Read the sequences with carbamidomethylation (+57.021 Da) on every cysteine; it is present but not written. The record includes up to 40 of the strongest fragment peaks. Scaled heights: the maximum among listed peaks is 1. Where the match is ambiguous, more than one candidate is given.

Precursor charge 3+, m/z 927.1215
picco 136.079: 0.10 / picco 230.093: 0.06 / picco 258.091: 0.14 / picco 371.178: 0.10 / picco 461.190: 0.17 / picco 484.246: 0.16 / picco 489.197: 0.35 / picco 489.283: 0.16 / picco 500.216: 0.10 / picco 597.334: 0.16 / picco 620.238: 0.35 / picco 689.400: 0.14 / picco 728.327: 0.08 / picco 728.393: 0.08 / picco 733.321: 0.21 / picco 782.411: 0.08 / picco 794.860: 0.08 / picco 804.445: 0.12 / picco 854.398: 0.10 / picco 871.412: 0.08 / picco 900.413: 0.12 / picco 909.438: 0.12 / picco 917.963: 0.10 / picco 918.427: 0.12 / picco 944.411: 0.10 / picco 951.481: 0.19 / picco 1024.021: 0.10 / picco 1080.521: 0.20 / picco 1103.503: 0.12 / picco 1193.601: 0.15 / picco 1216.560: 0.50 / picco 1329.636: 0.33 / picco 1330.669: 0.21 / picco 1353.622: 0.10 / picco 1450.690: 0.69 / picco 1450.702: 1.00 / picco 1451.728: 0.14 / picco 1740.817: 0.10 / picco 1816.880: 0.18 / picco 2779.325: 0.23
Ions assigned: 489.283 -> y_5 | 689.400 -> y_7 | 951.481 -> y_9 | 1080.521 -> y_10 | 1193.601 -> y_11 | 1353.622 -> y_12 | 1450.702 -> y_13 | 782.411 -> y_14++ | 1024.021 -> y_18++ | 489.197 -> b_4 | 620.238 -> b_5 | 733.321 -> b_6 | 1103.503 -> b_9 | 1216.560 -> b_10 | 1329.636 -> b_11 | 2779.325 -> parent | 230.093 -> internal PC-CO | 258.091 -> internal PC | 500.216 -> internal PCIE
Call: (pyro)-QVDYMIQQNLIPCIEFDTVGAVSR
Probability correct: 0.99
Alternative assignments: none in contention
Molecular formula: C122H191N31O39S2; Observed mass: 2778.343 Da; Residues whose order the peaks leave open: Q1-Y4, Q7-N9, F16-D17, T18-V19, G20-R24

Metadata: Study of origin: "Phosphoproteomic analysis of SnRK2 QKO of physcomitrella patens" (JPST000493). The sample: organism: Physcomitrella patens. The digest was prepared with trypsin. Mass spectrometer: TripleTOF 5600.